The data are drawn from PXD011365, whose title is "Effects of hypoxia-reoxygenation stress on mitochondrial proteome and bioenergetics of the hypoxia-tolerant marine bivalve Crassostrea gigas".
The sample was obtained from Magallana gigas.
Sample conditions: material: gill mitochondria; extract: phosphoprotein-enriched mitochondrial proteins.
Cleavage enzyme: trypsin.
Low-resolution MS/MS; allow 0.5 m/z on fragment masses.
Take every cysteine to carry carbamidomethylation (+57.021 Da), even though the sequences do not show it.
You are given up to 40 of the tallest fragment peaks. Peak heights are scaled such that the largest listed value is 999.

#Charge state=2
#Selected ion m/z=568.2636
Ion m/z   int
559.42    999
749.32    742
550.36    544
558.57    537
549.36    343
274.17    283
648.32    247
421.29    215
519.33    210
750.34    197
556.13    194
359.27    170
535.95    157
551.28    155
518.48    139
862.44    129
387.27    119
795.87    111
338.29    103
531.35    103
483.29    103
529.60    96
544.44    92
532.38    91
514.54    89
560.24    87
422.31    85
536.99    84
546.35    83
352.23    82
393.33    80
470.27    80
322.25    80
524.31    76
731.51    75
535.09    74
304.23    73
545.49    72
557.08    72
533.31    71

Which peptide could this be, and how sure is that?
TGDITENTER [very high]

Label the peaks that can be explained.
- 274.17: b3
- 304.23: y2
- 359.27: a4
- 387.27: b4
- 470.27: b5-H2O
- 519.33: y4
- 559.42: precursor-H2O^2
- 648.32: y5
- 749.32: y6
- 750.34: y6 isotope
- 862.44: y7

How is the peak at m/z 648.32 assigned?
The peak at m/z 648.32 comes from y5, that is, the last 5 residues (ENTER), charge 1+.

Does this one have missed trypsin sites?
None.

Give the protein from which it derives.
Ubiquitin-conjugating enzyme E2 Z (CGI_10010205, K1PJ71), residues 295 to 304; number of other genes with the same peptide: 1.